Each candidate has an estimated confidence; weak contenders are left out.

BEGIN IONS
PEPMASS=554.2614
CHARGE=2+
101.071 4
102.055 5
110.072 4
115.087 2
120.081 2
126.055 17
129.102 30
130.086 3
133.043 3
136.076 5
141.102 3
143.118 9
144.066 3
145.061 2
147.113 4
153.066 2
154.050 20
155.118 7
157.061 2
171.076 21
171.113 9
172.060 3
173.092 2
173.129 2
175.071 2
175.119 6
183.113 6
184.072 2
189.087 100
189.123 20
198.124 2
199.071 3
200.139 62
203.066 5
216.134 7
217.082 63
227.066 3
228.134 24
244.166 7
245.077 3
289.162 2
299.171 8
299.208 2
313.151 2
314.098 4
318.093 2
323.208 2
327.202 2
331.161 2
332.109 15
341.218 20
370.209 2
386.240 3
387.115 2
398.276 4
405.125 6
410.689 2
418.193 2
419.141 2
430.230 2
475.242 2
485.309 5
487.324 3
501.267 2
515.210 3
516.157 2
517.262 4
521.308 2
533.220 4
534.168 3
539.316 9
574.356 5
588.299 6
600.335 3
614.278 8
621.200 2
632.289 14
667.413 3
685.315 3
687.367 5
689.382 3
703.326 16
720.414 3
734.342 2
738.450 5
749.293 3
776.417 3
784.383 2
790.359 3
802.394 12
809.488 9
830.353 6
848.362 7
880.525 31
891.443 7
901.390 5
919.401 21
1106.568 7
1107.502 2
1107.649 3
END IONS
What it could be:
1. SEDSDSKVAVA 99%
PTMs: none | Elemental formula: C44H74N12O21 | Error: -0.8 ppm | Matched intensity: 43% | Cleavages seen: 8 of 10 | Protein match: Ribosomal oxygenase 1 (Riox1, Q9JJF3) | Measured neutral mass: 1106.508 Da
Annotation: [(189.09, "a2"), (217.08, "b2"), (919.40, "b9"), (189.12, "y2"), (341.22, "y4-H2O"), (332.11, "b3"), (171.11, "y2-H2O"), (891.44, "y9"), (848.36, "b8"), (244.17, "y5^2"), (830.35, "b8-H2O"), (405.13, "internal DSDS"), (901.39, "b9-H2O"), (574.36, "y6"), (102.06, "immonium E"), (398.28, "internal KVAV"), (314.10, "b3-H2O"), (199.07, "b2-H2O"), (776.42, "y8"), (749.29, "b7"), (689.38, "y7"), (386.24, "internal SKVA"), (487.32, "y5"), (534.17, "b5"), (419.14, "b4"), (516.16, "b5-H2O"), (621.20, "b6"), (318.09, "internal DSD"), (331.16, "internal DSK"), (418.19, "internal SDSK"), (313.15, "internal DSK-H2O"), (430.23, "internal DSKV"), (299.21, "internal KVA")]

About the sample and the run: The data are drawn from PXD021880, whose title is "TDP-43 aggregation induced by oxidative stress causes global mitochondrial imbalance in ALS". Biological source: Mus musculus. Enzymatic digestion was performed using trypsin. The instrument in this experiment was Q Exactive HF. Fragment m/z values are singly charged equivalents where a charge could be assigned, and as recorded otherwise.